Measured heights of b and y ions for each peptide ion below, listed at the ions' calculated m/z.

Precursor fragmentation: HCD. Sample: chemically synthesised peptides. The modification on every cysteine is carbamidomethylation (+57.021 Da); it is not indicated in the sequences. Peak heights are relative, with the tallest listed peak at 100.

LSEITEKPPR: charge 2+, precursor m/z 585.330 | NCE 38
175.119: 18 = y1+,
201.123: 17 = b2+,
272.172: 8 = y2+,
313.685: 2 = y5++,
330.166: 26 = b3+,
364.208: 17 = y6++,
369.224: 78 = y3+,
420.751: 15 = y7++,
443.250: 2 = b4+,
485.272: 6 = y8++,
497.319: 57 = y4+,
528.788: 18 = y9++,
544.298: 1 = b5+,
626.362: 34 = y5+,
673.340: 1 = b6+,
727.410: 100 = y6+,
840.494: 35 = y7+,
969.536: 22 = y8+,
1056.568: 19 = y9+

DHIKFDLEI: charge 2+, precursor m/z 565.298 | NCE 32
132.102: 45 = y1+,
253.093: 100 = b2+,
366.177: 49 = b3+,
378.687: 16 = b6++,
435.229: 13 = b7++,
439.255: 6 = y7++,
499.751: 24 = b8++,
641.341: 15 = b5+,
756.367: 32 = b6+,
764.419: 10 = y6+,
869.452: 32 = b7+,
877.503: 16 = y7+,
998.494: 24 = b8+

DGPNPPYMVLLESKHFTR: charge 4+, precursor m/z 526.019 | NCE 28
173.056: 2 = b2+,
175.119: 7 = y1+,
276.167: 2 = y2+,
377.549: 9 = y9+++,
384.151: 5 = b4+,
388.214: 6 = y6++,
410.572: 8 = y10+++,
423.235: 5 = y3+,
452.735: 11 = y7++,
481.204: 3 = b5+,
509.277: 49 = y8++,
540.957: 9 = y13+++,
565.819: 75 = y9++,
573.308: 100 = y14+++,
578.257: 3 = b6+,
643.673: 3 = y16+++,
680.874: 19 = y11++,
741.320: 9 = b7+,
762.406: 6 = y12++,
775.421: 6 = y6+,
810.932: 14 = y13++,
872.361: 7 = b8+,
904.464: 4 = y7+

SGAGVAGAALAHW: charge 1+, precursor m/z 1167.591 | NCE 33
205.097: 4 = y1+,
216.098: 2 = b3+,
273.119: 13 = b4+,
342.156: 100 = y2+,
372.188: 13 = b5+,
413.193: 30 = y3+,
443.225: 10 = b6+,
500.246: 4 = b7+,
526.277: 24 = y4+,
571.283: 19 = b8+,
597.314: 24 = y5+,
642.321: 35 = b9+,
668.352: 11 = y6+,
725.373: 15 = y7+,
755.405: 16 = b10+,
796.410: 13 = y8+,
826.442: 12 = b11+,
895.478: 2 = y9+,
952.500: 4 = y10+,
963.501: 21 = b12+,
1023.537: 2 = y11+,
1080.558: 1 = y12+

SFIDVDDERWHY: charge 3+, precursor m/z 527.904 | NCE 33
182.081: 60 = y1+,
235.108: 46 = b2+,
253.113: 6 = y3++,
319.140: 22 = y2+,
348.192: 3 = b3+,
395.685: 19 = y5++,
453.199: 10 = y6++,
505.219: 5 = y3+,
510.712: 10 = y7++,
560.246: 48 = y8++,
562.287: 3 = b5+,
617.760: 100 = y9++,
661.320: 9 = y4+,
674.302: 78 = y10++,
747.836: 3 = y11++,
790.363: 28 = y5+,
905.390: 21 = y6+,
1020.417: 44 = y7+,
1119.485: 16 = y8+,
1234.512: 17 = y9+

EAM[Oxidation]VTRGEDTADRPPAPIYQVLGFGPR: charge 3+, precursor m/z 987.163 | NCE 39
175.119: 28 = y1+,
201.087: 22 = b2+,
272.172: 12 = y2+,
329.193: 12 = y3+,
348.122: 11 = b3+,
533.283: 13 = y5+,
623.851: 7 = y11++,
646.367: 15 = y6+,
745.436: 15 = y7+,
756.422: 35 = y14++,
834.473: 97 = y15++,
873.494: 15 = y8+,
891.986: 8 = y16++,
927.505: 11 = y17++,
962.465: 8 = b18++,
978.029: 100 = y18++,
1005.431: 8 = b9+,
1035.542: 15 = y19++,
1036.557: 37 = y9+,
1128.574: 39 = y21++,
1149.641: 14 = y10+,
1246.694: 54 = y11+,
1317.731: 14 = y12+,
1414.784: 28 = y13+,
1511.837: 73 = y14+

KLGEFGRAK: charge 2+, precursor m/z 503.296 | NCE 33
147.113: 24 = y1+,
382.706: 10 = y7++,
439.248: 27 = y8++,
578.341: 13 = y5+,
764.405: 100 = y7+,
877.489: 57 = y8+

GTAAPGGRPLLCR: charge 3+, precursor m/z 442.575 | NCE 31
159.076: 4 = b2+,
175.119: 6 = y1+,
230.114: 5 = b3+,
301.151: 3 = b4+,
329.689: 1 = y5++,
335.150: 1 = y2+,
398.203: 1 = b5+,
436.250: 2 = y7++,
448.234: 1 = y3+,
464.761: 11 = y8++,
513.287: 100 = y9++,
548.806: 20 = y10++,
561.318: 1 = y4+,
584.324: 35 = y11++,
658.370: 8 = y5+

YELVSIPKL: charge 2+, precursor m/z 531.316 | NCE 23
132.102: 13 = y1+,
260.197: 3 = y2+,
293.113: 91 = b2+,
357.250: 47 = y3+,
385.263: 3 = y7++,
406.197: 37 = b3+,
470.334: 8 = y4+,
505.266: 13 = b4+,
557.366: 54 = y5+,
592.298: 3 = b5+,
656.434: 43 = y6+,
705.382: 4 = b6+,
769.518: 100 = y7+,
898.561: 15 = y8+

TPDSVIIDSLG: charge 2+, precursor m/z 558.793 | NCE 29
189.123: 49 = y2+,
500.235: 54 = b5+,
613.319: 100 = b6+,
726.403: 40 = b7+,
841.430: 59 = b8+,
928.462: 45 = b9+

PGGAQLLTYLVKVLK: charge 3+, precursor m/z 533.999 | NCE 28
147.113: 15 = y1+,
155.081: 7 = b2+,
260.197: 8 = y2+,
283.140: 7 = b4+,
350.260: 5 = y6++,
359.265: 10 = y3+,
411.199: 30 = b5+,
431.792: 29 = y7++,
482.315: 31 = y8++,
487.360: 16 = y4+,
524.283: 100 = b6+,
538.858: 10 = y9++,
586.429: 41 = y5+,
637.367: 22 = b7+,
659.429: 6 = y11++,
670.900: 16 = b13++,
699.513: 45 = y6+,
723.458: 19 = y13++,
727.443: 6 = b14++,
738.414: 23 = b8+,
751.969: 63 = y14++,
862.576: 47 = y7+,
901.478: 13 = b9+,
963.624: 70 = y8+,
1014.562: 6 = b10+,
1076.708: 14 = y9+,
1113.630: 6 = b11+

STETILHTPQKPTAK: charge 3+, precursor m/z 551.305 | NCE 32
147.113: 12 = y1+,
189.087: 53 = b2+,
218.150: 7 = y2+,
385.232: 15 = y7++,
416.250: 38 = y4+,
419.177: 8 = b4+,
435.756: 8 = y8++,
504.285: 23 = y9++,
544.345: 15 = y5+,
560.827: 29 = y10++,
617.369: 22 = y11++,
667.893: 73 = y12++,
672.404: 4 = y6+,
732.414: 100 = y13++,
769.457: 64 = y7+,
782.938: 10 = y14++,
870.504: 36 = y8+,
1007.563: 20 = y9+,
1120.647: 5 = y10+

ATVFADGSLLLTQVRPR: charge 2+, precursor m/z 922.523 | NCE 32
173.092: 9 = b2+,
175.119: 7 = y1+,
272.172: 9 = y2+,
419.229: 3 = b4+,
620.380: 100 = y11++,
677.894: 3 = y12++,
756.448: 4 = y6+,
786.941: 8 = b15++,
786.946: 8 = y14++,
836.481: 5 = y15++,
869.532: 5 = y7+,
887.005: 3 = y16++,
982.616: 3 = y8+,
1239.753: 2 = y11+,
1354.780: 3 = y12+,
1572.874: 4 = b15+,
1572.886: 4 = y14+

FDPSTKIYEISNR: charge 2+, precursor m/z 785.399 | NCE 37
175.119: 10 = y1+,
263.103: 7 = b2+,
289.162: 3 = y2+,
360.155: 1 = b3+,
376.194: 11 = y3+,
447.187: 1 = b4+,
489.278: 24 = y4+,
511.785: 5 = y8++,
548.235: 1 = b5+,
562.309: 4 = y9++,
605.825: 6 = y10++,
618.321: 21 = y5+,
654.351: 27 = y11++,
711.865: 1 = y12++,
781.384: 100 = y6+,
789.414: 1 = b7+,
894.468: 82 = y7+,
1022.563: 32 = y8+,
1123.611: 17 = y9+,
1210.643: 17 = y10+,
1307.695: 12 = y11+